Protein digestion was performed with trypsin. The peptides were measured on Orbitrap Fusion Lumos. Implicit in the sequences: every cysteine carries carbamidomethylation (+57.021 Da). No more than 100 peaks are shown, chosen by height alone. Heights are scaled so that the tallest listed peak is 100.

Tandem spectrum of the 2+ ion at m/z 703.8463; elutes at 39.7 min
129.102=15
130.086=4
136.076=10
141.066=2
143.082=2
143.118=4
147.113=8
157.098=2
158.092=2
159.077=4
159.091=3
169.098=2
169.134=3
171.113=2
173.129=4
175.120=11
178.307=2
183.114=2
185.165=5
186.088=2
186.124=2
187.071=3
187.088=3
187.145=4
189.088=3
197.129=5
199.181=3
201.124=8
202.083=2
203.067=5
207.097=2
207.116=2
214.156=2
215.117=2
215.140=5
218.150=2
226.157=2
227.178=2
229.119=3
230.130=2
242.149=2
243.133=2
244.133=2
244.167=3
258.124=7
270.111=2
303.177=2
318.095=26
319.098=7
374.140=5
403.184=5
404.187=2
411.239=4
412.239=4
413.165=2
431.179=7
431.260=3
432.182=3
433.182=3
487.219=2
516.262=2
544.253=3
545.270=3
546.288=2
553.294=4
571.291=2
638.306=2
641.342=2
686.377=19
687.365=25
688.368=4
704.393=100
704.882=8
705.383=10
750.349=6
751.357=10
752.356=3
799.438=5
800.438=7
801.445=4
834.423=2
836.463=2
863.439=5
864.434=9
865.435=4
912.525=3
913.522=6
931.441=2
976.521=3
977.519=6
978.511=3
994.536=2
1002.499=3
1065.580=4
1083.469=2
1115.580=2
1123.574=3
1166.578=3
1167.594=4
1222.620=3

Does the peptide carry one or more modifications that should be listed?
Yes. Modification list: deamidation on N3 and oxidation on M8.

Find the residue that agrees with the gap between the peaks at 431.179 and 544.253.
The interval measures 113.074 and matches leucine or isoleucine (L/I), residue mass 113.084.

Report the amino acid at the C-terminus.
K, lysine.

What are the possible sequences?
SDN[Deamidated]ILLGM[Oxidation]DGQVK
How sure: confident, 99%

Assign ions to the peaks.
147.113: y1
431.260: y4
546.288: y5
750.349: y7
863.439: y8
976.521: y9
203.067: b2
318.095: b3
431.179: b4
544.253: b5
129.102: y1-18
130.086: y1-17
799.438: y8-64
413.165: b4-18
403.184: a4
319.098: b3 iso1
404.187: a4 iso1
432.182: b4 iso1

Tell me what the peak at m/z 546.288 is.
Identity of m/z 546.288: y5 - the last 5 residues (DGQVK), charge 1+.

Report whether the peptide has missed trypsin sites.
Count: 0.

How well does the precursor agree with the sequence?
Error +1.5 ppm vs. calculated m/z 703.8452.